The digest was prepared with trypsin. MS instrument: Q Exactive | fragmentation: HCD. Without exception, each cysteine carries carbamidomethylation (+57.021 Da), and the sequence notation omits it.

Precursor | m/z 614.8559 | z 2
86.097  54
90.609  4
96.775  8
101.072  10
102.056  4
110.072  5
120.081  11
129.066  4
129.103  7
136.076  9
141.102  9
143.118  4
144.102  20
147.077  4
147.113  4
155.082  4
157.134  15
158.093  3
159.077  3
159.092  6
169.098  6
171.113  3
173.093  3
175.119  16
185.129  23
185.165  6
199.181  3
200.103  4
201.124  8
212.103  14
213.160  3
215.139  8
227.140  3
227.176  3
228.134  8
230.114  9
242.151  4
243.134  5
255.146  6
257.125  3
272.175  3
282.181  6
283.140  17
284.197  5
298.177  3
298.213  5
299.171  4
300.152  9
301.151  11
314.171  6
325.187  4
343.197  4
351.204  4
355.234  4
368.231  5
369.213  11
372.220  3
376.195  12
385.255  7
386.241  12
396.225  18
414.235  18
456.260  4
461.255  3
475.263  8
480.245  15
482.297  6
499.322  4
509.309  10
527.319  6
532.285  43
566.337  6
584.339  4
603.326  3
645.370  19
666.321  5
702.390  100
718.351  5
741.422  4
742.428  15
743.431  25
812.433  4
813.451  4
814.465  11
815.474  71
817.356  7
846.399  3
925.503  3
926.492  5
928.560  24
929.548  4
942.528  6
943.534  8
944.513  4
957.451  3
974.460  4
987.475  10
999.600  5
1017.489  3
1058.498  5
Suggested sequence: AGTALLGIGVGSGR - very high
Intensity explained: 60%; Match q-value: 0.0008; Residues whose order the peaks leave open: A1-G2, G11-G13
Peak labels: 86.097 [immonium L/I], 101.072 [a(2)], 129.066 [b(2)], 143.118 [int. LG-CO], 155.082 [int. TA-H2O], 157.134 [int. AL-CO], 158.093 [y(1)-NH3], 159.077 [int. GT], 171.113 [int. LG], 173.093 [int. TA], 175.119 [y(1)], 185.129 [int. AL], 199.181 [int. LL-CO], 212.103 [b(3)-H2O], 227.176 [int. LL], 228.134 [int. GIG], 230.114 [b(3)], 283.140 [b(4)-H2O], 284.197 [int. LLG], 298.213 [int. ALL], 301.151 [b(4)], 343.197 [int. GTAL], 355.234 [int. ALLG], 376.195 [y(4)], 386.241 [a(5)], 396.225 [b(5)-H2O], 414.235 [b(5)], 475.263 [y(5)], 499.322 [a(6)], 509.309 [b(6)-H2O], 527.319 [b(6)], 532.285 [y(6)], 584.339 [b(7)], 645.370 [y(7)], 702.390 [y(8)], 815.474 [y(9)], 928.560 [y(10)], 999.600 [y(11)]